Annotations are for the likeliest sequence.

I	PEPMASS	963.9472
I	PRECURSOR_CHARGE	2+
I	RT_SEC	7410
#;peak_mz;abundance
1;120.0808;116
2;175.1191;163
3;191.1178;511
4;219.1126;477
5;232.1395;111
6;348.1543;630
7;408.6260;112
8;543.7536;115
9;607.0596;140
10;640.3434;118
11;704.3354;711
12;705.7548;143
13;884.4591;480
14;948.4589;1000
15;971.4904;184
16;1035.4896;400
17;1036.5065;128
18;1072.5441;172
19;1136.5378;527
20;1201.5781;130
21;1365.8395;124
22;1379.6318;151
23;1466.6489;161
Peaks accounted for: y8 (948.4589) | y6 (704.3354) | b3 (348.1543) | y10 (1136.5378) | a2 (191.1178) | y8-CH4SO (884.4591) | b2 (219.1126) | y9 (1035.4896) | y9-CH4SO (971.4904) | y10-CH4SO (1072.5441) | y1 (175.1191) | y13 (1466.6489) | y12 (1379.6318) | y11-CH4SO (1201.5781) | y6-CH4SO (640.3434) | imm F (120.0808) | y2 (232.1395)
ID: AFELSNETSPFPEVM[Oxidation]GR, almost certain
Mods: oxidation on M15; Formula: C84H127N21O29S; Calculated mass: 1925.8829 Da; Mass error: -1.6 ppm; Matched intensity: 89%; Backbone bonds with an ion: 10 of 16; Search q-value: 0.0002; From protein: Glutamate synthase [NADPH] small chain (NAMH_1054, B9L9Z5); Position in protein: 87-103; Order taken from the database: A1-F2, N6-E7, P10-F11, P12-M15

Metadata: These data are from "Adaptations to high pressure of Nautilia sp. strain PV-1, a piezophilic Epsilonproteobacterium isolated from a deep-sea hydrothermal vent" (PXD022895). Species sampled: Nautilia sp. PV-1. Sample details: strain: PV-1; material: cells; genome: NZ_CP026530. The proteins were cleaved with trypsin. The instrument used was Q Exactive HF.